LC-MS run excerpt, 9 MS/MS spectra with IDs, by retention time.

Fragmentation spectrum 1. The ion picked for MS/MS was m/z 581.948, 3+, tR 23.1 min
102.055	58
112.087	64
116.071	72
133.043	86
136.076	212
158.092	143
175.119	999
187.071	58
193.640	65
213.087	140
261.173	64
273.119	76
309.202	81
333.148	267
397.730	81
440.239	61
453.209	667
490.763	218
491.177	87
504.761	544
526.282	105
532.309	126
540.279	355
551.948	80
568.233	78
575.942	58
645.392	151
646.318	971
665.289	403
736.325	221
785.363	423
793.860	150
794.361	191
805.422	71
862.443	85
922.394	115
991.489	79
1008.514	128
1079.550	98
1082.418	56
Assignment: (tmt)-RYIC(cam)GEAPDYDR
Confidence in the match: very strong
Monoisotopic mass: 1742.8249 Da
Share of listed intensity explained: 87%
What each peak is:
102.055	58	Imm-E
112.087	64	Imm-R-NH3
116.071	72	none
133.043	86	Imm-C(cam)
136.076	212	Imm-Y
158.092	143	y1-NH3+
175.119	999	y1+
187.071	58	int. GE
193.640	65	b1++
213.087	140	int. PD
261.173	64	none
273.119	76	y2-NH3+
309.202	81	none
333.148	267	y5++
397.730	81	none
440.239	61	b5++
453.209	667	y3+
490.763	218	none
491.177	87	int. PDYD
504.761	544	b6++
526.282	105	none
532.309	126	b2-NH3+
540.279	355	b7++
551.948	80	none
568.233	78	y4+
575.942	58	precursor-H2O+++
645.392	151	b3-NH3+
646.318	971	b9++
665.289	403	y5+
736.325	221	y6+
785.363	423	b11++
793.860	150	none
794.361	191	none
805.422	71	b4-NH3+
862.443	85	b5-NH3+
922.394	115	y8+
991.489	79	b6-NH3+
1008.514	128	b6+
1079.550	98	b7+
1082.418	56	y9+

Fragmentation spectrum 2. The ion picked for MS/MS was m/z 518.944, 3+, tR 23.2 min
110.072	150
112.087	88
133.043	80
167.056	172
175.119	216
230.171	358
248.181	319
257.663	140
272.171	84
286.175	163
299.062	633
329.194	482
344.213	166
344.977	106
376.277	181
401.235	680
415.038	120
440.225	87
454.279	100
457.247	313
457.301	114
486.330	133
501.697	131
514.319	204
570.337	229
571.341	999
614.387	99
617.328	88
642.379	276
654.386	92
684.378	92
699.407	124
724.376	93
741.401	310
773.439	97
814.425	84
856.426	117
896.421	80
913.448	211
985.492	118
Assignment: (tmt)-GGGLGQGVQGDAGPR
Confidence in the match: strong
Also possible: (tmt)-GGGLGQGVQDGAGPR, very weak
The peaks leave doubt about the order of one residue pair.
Monoisotopic mass: 1553.8113 Da
Share of listed intensity explained: 41%
What each peak is, assuming the first:
110.072	150	none
112.087	88	Imm-R-NH3
133.043	80	none
167.056	172	none
175.119	216	y1+
230.171	358	cleaved tag
248.181	319	none
257.663	140	none
272.171	84	y2+
286.175	163	none
299.062	633	none
329.194	482	y3+
344.213	166	b2+
344.977	106	none
376.277	181	none
401.235	680	b3+
415.038	120	none
440.225	87	none
454.279	100	none
457.247	313	none
457.301	114	none
486.330	133	none
501.697	131	none
514.319	204	b4+
570.337	229	none
571.341	999	b5+
614.387	99	none
617.328	88	none
642.379	276	none
654.386	92	none
684.378	92	none
699.407	124	none
724.376	93	none
741.401	310	none
773.439	97	none
814.425	84	none
856.426	117	y9+
896.421	80	none
913.448	211	none
985.492	118	none

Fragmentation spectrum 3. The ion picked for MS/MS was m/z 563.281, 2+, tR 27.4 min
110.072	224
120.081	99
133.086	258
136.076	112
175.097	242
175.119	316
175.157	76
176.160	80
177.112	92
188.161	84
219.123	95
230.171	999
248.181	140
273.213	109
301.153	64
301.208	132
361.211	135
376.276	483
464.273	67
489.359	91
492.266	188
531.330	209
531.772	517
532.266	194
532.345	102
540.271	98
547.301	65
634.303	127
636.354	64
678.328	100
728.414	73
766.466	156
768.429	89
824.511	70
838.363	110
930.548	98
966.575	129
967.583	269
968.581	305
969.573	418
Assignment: (tmt)-FDGEC(cam)LR
Confidence in the match: strong
Monoisotopic mass: 1124.5487 Da
Share of listed intensity explained: 28%
What each peak is:
110.072	224	none
120.081	99	Imm-F
133.086	258	none
136.076	112	none
175.097	242	none
175.119	316	y1+
175.157	76	none
176.160	80	none
177.112	92	none
188.161	84	none
219.123	95	none
230.171	999	cleaved tag
248.181	140	none
273.213	109	none
301.153	64	none
301.208	132	none
361.211	135	none
376.276	483	none
464.273	67	a2+
489.359	91	none
492.266	188	b2+
531.330	209	none
531.772	517	none
532.266	194	none
532.345	102	none
540.271	98	none
547.301	65	none
634.303	127	y5+
636.354	64	none
678.328	100	b4+
728.414	73	none
766.466	156	none
768.429	89	none
824.511	70	none
838.363	110	b5+
930.548	98	none
966.575	129	none
967.583	269	none
968.581	305	none
969.573	418	none

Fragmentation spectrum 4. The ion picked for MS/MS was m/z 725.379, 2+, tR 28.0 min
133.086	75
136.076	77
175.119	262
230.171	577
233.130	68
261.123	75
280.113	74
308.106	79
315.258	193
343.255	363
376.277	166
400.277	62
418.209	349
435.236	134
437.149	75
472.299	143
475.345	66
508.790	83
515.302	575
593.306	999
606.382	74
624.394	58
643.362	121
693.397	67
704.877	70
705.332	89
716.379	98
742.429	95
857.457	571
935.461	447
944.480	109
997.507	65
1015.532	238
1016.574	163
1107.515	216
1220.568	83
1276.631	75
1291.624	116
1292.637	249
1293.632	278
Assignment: (tmt)-LGDGAVDSAPYR
Confidence in the match: very strong
Monoisotopic mass: 1448.7462 Da
Share of listed intensity explained: 73%
What each peak is:
133.086	75	none
136.076	77	Imm-Y
175.119	262	y1+
230.171	577	cleaved tag
233.130	68	int. PY-CO
261.123	75	int. PY
280.113	74	none
308.106	79	none
315.258	193	a1+
343.255	363	b1+
376.277	166	none
400.277	62	b2+
418.209	349	y3-NH3+
435.236	134	y3+
437.149	75	none
472.299	143	none
475.345	66	none
508.790	83	none
515.302	575	b3+
593.306	999	y5+
606.382	74	none
624.394	58	none
643.362	121	b5+
693.397	67	none
704.877	70	none
705.332	89	none
716.379	98	precursor-H2O++
742.429	95	b6+
857.457	571	b7+
935.461	447	y9+
944.480	109	b8+
997.507	65	b9-H2O+
1015.532	238	b9+
1016.574	163	none
1107.515	216	y11+
1220.568	83	none
1276.631	75	none
1291.624	116	none
1292.637	249	none
1293.632	278	none

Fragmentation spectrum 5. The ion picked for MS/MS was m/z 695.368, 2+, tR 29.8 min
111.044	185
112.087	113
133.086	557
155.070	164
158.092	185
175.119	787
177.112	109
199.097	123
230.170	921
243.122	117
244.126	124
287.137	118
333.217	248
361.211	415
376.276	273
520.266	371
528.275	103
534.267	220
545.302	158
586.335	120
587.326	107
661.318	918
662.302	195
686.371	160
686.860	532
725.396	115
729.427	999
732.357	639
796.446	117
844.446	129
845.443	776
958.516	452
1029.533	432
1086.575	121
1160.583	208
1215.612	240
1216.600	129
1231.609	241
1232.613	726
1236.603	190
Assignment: (tmt)-MANDAILQER
Confidence in the match: very strong
Monoisotopic mass: 1388.7285 Da
Share of listed intensity explained: 66%
What each peak is:
111.044	185	none
112.087	113	Imm-R-NH3
133.086	557	none
155.070	164	none
158.092	185	y1-NH3+
175.119	787	y1+
177.112	109	none
199.097	123	none
230.170	921	cleaved tag
243.122	117	none
244.126	124	none
287.137	118	y2-NH3+
333.217	248	a1+
361.211	415	b1+
376.276	273	none
520.266	371	none
528.275	103	b3-H2O+
534.267	220	none
545.302	158	y4+
586.335	120	none
587.326	107	none
661.318	918	b4+
662.302	195	none
686.371	160	precursor-H2O++
686.860	532	precursor-NH3++
725.396	115	none
729.427	999	y6+
732.357	639	b5+
796.446	117	none
844.446	129	y7+
845.443	776	b6+
958.516	452	b7+
1029.533	432	y9+
1086.575	121	b8+
1160.583	208	none
1215.612	240	b9+
1216.600	129	none
1231.609	241	none
1232.613	726	none
1236.603	190	none

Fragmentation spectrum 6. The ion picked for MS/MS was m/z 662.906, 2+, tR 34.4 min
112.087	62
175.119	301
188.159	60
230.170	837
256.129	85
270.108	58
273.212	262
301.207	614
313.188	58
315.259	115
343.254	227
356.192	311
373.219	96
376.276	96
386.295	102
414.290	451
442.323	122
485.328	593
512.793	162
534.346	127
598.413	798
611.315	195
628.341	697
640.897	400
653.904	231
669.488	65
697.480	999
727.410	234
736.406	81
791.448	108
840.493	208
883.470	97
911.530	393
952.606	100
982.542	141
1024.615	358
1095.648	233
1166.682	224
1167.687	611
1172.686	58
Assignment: (tmt)-ALALVPGTPTR
Confidence in the match: very strong
Monoisotopic mass: 1323.8077 Da
Share of listed intensity explained: 73%
What each peak is:
112.087	62	Imm-R-NH3
175.119	301	y1+
188.159	60	none
230.170	837	cleaved tag
256.129	85	int. PGT
270.108	58	none
273.212	262	a1+
301.207	614	b1+
313.188	58	none
315.259	115	none
343.254	227	none
356.192	311	y3-NH3+
373.219	96	y3+
376.276	96	none
386.295	102	a2+
414.290	451	b2+
442.323	122	none
485.328	593	b3+
512.793	162	none
534.346	127	none
598.413	798	b4+
611.315	195	y6-NH3+
628.341	697	y6+
640.897	400	none
653.904	231	precursor-H2O++
669.488	65	a5+
697.480	999	b5+
727.410	234	y7+
736.406	81	none
791.448	108	none
840.493	208	y8+
883.470	97	none
911.530	393	y9+
952.606	100	b8+
982.542	141	none
1024.615	358	y10+
1095.648	233	none
1166.682	224	none
1167.687	611	none
1172.686	58	none

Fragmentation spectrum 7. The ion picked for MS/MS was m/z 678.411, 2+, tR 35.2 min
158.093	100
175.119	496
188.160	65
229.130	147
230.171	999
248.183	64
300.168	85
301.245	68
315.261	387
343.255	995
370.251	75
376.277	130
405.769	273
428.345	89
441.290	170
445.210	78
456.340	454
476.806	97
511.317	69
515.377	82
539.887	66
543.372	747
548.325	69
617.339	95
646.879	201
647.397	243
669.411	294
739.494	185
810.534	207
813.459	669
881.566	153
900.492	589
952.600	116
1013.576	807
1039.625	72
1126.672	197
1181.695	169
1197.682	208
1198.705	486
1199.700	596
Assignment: (tmt)-LLSPVAAASAAR
Confidence in the match: very strong
Monoisotopic mass: 1354.8135 Da
Share of listed intensity explained: 69%
What each peak is:
158.093	100	y1-NH3+
175.119	496	y1+
188.160	65	none
229.130	147	y2-NH3+
230.171	999	cleaved tag
248.183	64	none
300.168	85	y3-NH3+
301.245	68	none
315.261	387	a1+
343.255	995	b1+
370.251	75	none
376.277	130	none
405.769	273	none
428.345	89	a2+
441.290	170	none
445.210	78	none
456.340	454	b2+
476.806	97	none
511.317	69	none
515.377	82	a3+
539.887	66	none
543.372	747	b3+
548.325	69	none
617.339	95	y7+
646.879	201	none
647.397	243	none
669.411	294	precursor-H2O++
739.494	185	b5+
810.534	207	b6+
813.459	669	y9+
881.566	153	b7+
900.492	589	y10+
952.600	116	b8+
1013.576	807	y11+
1039.625	72	none
1126.672	197	none
1181.695	169	none
1197.682	208	none
1198.705	486	none
1199.700	596	none

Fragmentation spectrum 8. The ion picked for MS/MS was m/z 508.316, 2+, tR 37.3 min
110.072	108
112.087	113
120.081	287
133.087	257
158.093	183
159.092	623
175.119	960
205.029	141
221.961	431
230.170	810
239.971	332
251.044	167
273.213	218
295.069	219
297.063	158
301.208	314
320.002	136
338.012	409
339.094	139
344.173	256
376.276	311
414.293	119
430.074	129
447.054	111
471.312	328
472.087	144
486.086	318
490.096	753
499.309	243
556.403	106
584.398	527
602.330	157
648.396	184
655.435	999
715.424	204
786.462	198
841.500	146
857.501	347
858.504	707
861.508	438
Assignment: (tmt)-AIGLAWR
Confidence in the match: strong
Monoisotopic mass: 1014.6177 Da
Share of listed intensity explained: 47%
What each peak is:
110.072	108	none
112.087	113	Imm-R-NH3
120.081	287	none
133.087	257	none
158.093	183	y1-NH3+
159.092	623	Imm-W
175.119	960	y1+
205.029	141	none
221.961	431	none
230.170	810	cleaved tag
239.971	332	none
251.044	167	none
273.213	218	a1+
295.069	219	none
297.063	158	none
301.208	314	b1+
320.002	136	none
338.012	409	none
339.094	139	none
344.173	256	y2-NH3+
376.276	311	none
414.293	119	b2+
430.074	129	none
447.054	111	none
471.312	328	b3+
472.087	144	none
486.086	318	none
490.096	753	none
499.309	243	precursor-H2O++
556.403	106	a4+
584.398	527	b4+
602.330	157	none
648.396	184	none
655.435	999	b5+
715.424	204	y6+
786.462	198	none
841.500	146	none
857.501	347	none
858.504	707	none
861.508	438	none

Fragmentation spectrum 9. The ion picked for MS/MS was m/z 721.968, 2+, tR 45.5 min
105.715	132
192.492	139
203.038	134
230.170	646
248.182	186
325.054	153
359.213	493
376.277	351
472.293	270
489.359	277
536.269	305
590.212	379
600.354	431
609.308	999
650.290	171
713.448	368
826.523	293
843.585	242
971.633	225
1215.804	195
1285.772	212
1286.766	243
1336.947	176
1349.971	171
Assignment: (tmt)-EIQLLQLK(tmt)
Confidence in the match: very strong
Monoisotopic mass: 1441.9274 Da
Share of listed intensity explained: 42%
What each peak is:
105.715	132	none
192.492	139	none
203.038	134	none
230.170	646	cleaved tag
248.182	186	none
325.054	153	none
359.213	493	b1+
376.277	351	y1+
472.293	270	b2+
489.359	277	y2+
536.269	305	none
590.212	379	none
600.354	431	b3+
609.308	999	none
650.290	171	none
713.448	368	none
826.523	293	b5+
843.585	242	y5+
971.633	225	none
1215.804	195	none
1285.772	212	none
1286.766	243	none
1336.947	176	none
1349.971	171	none

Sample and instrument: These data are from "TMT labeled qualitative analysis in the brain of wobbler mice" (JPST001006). Source organism: Mus musculus. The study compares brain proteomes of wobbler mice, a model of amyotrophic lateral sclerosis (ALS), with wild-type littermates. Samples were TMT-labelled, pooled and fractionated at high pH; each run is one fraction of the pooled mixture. Experimental condition: material: brain; tmt mix: wobbler and wild type; fraction: 5. Proteins were proteolysed with trypsin. The peptides were measured on Q Exactive.